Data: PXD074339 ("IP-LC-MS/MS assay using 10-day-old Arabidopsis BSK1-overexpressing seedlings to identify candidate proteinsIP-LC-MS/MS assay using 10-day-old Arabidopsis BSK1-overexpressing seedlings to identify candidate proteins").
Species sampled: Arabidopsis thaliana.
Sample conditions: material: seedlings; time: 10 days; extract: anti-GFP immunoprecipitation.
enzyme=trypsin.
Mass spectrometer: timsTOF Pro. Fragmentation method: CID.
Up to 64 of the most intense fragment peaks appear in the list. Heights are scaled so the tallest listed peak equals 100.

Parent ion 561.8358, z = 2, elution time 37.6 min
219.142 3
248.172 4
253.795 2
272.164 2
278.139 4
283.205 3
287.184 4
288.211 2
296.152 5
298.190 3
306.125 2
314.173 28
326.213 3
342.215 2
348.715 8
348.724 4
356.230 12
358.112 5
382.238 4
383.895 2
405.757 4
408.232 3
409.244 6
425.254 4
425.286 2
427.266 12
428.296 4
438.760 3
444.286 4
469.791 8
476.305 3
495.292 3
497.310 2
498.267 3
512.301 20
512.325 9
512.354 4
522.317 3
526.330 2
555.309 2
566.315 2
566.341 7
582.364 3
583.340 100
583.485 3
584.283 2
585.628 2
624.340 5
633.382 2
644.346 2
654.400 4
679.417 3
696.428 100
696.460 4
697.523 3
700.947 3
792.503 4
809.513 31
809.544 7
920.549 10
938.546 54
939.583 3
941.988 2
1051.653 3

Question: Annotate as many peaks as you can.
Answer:
* 288.211 = y2 +LR
* 512.301 = y4 +SH
* 583.340 = y5 +A
* 696.428 = y6 +I
* 348.715 = y6^2+
* 809.513 = y7 +L
* 938.546 = y8 +E
* 1051.653 = y9 +L
* 526.330 = y9^2+
* 314.173 = b3 +ALE
* 427.266 = b4 +L
* 408.232 = y3-17
* 566.315 = y5-17
* 920.549 = y8-18
* 409.244 = b4-18
* 272.164 = int. IAS

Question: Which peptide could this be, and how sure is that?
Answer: ALELIASHLR - 99%

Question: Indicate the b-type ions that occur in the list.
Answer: b3 and b4.

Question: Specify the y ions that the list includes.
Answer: y2, y4, y5, y6, y7, y8 and y9.

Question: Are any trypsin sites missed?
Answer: Count: 0.

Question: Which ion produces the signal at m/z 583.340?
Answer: The signal at m/z 583.340 is annotated y5: the last 5 residues (ASHLR), charge 1+.